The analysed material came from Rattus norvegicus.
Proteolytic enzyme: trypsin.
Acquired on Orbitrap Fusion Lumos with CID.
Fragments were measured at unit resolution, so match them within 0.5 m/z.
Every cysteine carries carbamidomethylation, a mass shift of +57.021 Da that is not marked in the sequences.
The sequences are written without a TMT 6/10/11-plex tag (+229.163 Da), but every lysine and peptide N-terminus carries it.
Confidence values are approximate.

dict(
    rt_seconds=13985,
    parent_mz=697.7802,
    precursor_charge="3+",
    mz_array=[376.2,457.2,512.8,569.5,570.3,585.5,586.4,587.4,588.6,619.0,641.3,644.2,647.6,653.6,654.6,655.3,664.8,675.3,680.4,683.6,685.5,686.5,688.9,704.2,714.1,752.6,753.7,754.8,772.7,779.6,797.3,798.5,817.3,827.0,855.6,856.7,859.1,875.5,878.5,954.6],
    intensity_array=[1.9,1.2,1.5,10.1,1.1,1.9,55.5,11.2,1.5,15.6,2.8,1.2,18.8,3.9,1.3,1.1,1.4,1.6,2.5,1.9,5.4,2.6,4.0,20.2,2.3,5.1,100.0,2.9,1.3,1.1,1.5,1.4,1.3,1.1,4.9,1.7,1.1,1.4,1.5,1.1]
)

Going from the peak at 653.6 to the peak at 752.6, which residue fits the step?
Between the peaks lies a gap of 99.0, matching valine (V), for which the residue mass is 99.1.

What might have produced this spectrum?
1. NLPVVGSQLVGLVPLK	0.99

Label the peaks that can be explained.
569.5,b9++
586.4,y3
587.4,y3 iso1
619.0,b10++
647.6,b11++
653.6,b4
654.6,b4 iso1
685.5,y4
686.5,y4 iso1
704.2,b12++
752.6,b5
753.7,b13++
855.6,y6
856.7,y6 iso1

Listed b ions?
b4, b5, b9, b10, b11, b12 and b13.

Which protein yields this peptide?
Formimidoyltransferase-cyclodeaminase (Ftcd, O88618), residues 261 to 276.

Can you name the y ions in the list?
y3, y4 and y6.

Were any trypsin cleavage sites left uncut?
None were missed.